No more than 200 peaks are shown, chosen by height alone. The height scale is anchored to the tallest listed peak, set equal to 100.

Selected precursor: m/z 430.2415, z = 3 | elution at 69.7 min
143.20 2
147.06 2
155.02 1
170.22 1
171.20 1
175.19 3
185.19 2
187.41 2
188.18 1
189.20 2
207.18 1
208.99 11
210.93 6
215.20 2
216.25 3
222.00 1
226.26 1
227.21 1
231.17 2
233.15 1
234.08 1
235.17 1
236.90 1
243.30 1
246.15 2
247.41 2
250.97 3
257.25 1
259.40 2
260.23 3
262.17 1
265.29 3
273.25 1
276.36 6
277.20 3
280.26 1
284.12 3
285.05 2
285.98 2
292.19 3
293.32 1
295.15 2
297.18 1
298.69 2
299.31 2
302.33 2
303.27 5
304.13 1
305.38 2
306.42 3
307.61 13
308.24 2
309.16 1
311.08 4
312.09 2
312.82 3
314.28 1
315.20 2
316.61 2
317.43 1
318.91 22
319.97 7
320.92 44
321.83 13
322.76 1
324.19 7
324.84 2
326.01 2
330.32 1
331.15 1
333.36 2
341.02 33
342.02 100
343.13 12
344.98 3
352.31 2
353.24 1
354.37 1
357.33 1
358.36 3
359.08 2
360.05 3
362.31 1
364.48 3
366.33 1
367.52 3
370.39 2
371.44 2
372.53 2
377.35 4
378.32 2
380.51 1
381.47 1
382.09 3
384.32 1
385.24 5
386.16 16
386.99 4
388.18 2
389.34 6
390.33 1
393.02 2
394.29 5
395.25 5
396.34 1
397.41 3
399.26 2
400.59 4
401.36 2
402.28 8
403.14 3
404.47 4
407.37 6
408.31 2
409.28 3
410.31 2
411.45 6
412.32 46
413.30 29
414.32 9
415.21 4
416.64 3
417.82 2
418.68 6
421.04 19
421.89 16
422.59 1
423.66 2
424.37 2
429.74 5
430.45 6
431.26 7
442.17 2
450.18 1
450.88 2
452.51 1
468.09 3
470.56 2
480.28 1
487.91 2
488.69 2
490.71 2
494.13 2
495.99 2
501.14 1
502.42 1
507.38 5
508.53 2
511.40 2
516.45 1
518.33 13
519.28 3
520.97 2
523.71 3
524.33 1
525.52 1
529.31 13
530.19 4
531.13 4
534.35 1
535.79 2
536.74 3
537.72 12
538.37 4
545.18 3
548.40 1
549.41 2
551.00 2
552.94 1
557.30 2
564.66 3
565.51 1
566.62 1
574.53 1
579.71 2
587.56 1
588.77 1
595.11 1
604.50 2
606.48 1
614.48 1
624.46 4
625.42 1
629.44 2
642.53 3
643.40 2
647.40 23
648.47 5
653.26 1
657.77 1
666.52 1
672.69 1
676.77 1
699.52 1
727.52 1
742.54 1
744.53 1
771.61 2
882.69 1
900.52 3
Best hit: TILNSIEEITR 0.90
Calculated monoisotopic mass: 1287.7034 Da
Backbone bonds with an ion: 6 of 10
Measured neutral mass: 1287.703 Da
Order not shown by the fragments: T1-I2, L3-S5, I9-T10
Ion assignments:
ion	m/z
y5	647.40
b7 2+	386.16
y4	518.33
b5	529.31
y9 2+	537.72
y3	389.34
y5 iso1	648.47
b5 iso1	530.19
y4 iso1	519.28
y1	175.19
b8	900.52
b6	642.53
b6 iso1	643.40
y3 iso1	390.33

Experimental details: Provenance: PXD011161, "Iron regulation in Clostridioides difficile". Sample from Clostridioides difficile 050-P50-2011. Sample details: material: cells (cytoplasmic proteome); genotype: wild type; treatment: low iron; dose: 0.2 µM iron; time: exponential growth phase; medium: Clostridium difficile minimal medium (CDMM). The sample was digested using trypsin. Instrument: LTQ Orbitrap Elite; fragmentation: CID. Fragments were measured at unit resolution, so match them within 0.5 m/z.